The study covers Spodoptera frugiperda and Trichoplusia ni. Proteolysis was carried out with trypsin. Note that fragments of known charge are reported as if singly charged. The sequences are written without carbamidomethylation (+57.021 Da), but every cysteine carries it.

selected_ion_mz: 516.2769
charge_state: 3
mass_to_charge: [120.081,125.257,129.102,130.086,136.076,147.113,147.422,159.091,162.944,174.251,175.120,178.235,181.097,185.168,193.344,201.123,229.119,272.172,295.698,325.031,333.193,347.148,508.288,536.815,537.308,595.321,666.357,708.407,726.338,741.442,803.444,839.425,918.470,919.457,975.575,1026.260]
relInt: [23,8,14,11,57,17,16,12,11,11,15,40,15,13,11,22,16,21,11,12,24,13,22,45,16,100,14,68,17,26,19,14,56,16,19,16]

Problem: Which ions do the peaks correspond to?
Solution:
ion	m/z
y5	595.321
y6	708.407
immonium Y	136.076
y10^2+	536.815
y4	508.288
LS internal	201.123
y9	975.575
b8	726.338
y1	175.120
b9	839.425

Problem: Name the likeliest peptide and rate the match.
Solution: SSTAQPPGILSYGLR (99%)

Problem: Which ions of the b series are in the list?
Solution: b8 and b9.